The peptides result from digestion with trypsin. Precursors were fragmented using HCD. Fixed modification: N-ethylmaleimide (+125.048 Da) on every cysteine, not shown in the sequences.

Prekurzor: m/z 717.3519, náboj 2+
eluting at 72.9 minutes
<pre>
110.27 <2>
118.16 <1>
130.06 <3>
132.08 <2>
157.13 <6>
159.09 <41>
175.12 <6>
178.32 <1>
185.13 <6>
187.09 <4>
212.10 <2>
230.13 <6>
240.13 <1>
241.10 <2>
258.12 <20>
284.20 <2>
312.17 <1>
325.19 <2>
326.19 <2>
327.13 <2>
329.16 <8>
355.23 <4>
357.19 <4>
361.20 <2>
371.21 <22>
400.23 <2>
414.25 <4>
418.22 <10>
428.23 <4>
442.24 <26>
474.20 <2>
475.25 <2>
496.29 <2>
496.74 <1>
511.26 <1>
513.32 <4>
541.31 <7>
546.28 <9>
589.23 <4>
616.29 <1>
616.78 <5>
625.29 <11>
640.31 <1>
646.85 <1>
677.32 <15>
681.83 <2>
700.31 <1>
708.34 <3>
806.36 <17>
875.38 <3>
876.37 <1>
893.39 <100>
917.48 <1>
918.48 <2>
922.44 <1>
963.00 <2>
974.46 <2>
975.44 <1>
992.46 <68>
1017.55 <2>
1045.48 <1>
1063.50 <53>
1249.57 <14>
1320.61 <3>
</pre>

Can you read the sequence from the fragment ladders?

The uncharged mass of the precursor at m/z 717.3519 (2+) is 1432.689 Da.

y series read C-terminus first; origin at water plus a proton (19.018):
y1 175.12: +156.10 = R
y2 361.20: +186.08 = W
y3 418.22: +57.02 = G
y4 546.28: +128.06 = Q
y5 677.32: +131.04 = M
y6 806.36: +129.04 = E
y7 893.39: +87.03 = S
y8 992.46: +99.07 = V
y9 1063.50: +71.04 = A
y10 1249.57: +186.07 = W
y11 1320.61: +71.04 = A
Difference between MH+ and the last y ion: 113.09 = L/I

The b ions, taken from the N-terminus, build up from a proton (1.007):
b2 185.13: +184.12 = a gap that could be A + L/I
b3 371.21: +186.08 = W
b4 442.24: +71.03 = A
b5 541.31: +99.07 = V

This spectrum was matched to LAWAVSEMQGWR, which has a computed mass of 1432.692 Da. Telling L from I takes more than these masses.

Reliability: 0.99
Assignments:
ion	m/z
y1	175.12
y2	361.20
y3	418.22
y4	546.28
y5	677.32
y6	806.36
y7	893.39
y8	992.46
y8^2	496.74
y9	1063.50
y10	1249.57
y10^2	625.29
y11	1320.61
b2	185.13
b3	371.21
b4	442.24
b5	541.31
y7-18	875.38
y7-17	876.37
y8-18	974.46
y8-17	975.44
y9-18	1045.48
y10-18^2	616.29
y10-17^2	616.78
a2	157.13
a4	414.25
a5	513.32
p-18^2	708.34
internal-AW-28	230.13
internal-AW	258.12
internal-AWA	329.16
internal-WAV	357.19
internal-AWAV	428.23
imm(W)	159.09